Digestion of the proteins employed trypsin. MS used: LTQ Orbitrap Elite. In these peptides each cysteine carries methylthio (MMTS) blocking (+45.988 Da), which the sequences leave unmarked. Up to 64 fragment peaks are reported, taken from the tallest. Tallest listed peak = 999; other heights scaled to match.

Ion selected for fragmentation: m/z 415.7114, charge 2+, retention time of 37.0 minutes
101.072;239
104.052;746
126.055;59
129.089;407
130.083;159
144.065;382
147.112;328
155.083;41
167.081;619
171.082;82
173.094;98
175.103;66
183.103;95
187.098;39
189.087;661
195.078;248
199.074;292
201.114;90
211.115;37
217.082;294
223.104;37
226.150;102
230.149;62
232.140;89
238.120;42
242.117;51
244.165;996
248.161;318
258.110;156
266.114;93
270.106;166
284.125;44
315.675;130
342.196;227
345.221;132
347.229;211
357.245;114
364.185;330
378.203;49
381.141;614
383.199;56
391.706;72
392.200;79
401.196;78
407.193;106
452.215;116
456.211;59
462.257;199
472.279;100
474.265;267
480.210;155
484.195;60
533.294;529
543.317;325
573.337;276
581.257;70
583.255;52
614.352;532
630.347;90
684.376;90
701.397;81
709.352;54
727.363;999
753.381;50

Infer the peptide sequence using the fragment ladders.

The 2+ precursor ion, m/z 415.7114, has neutral mass 829.408 Da.

Start at 19.018 (water plus a proton) and follow the y series from the C-terminus:
y1 147.112: +128.094 = K
y2 244.165: +97.053 = P
y3 357.245: +113.080 = L/I
y4 472.279: +115.034 = D
y5 543.317: +71.038 = A
y6 614.352: +71.035 = A
Going from the last y ion to the whole peptide (MH+): 216.06 = possibly D + T, or E + S

These steps get as far as <216.06>AADLPK, leaving the gaps open. Read L as L or I.

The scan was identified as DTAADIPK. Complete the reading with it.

DT weighs 216.075, for the gap of 216.06.
Total: 829.418 Da calculated, 829.408 Da from the precursor.

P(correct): 0.90
Interpreted peaks:
244.165  y2
189.087  a2
614.352  y6
147.112  y1
543.317  y5
217.082  b2
199.074  b2-H2O
270.106  b3-H2O
258.110  internal-AAD
357.245  y3
472.279  y4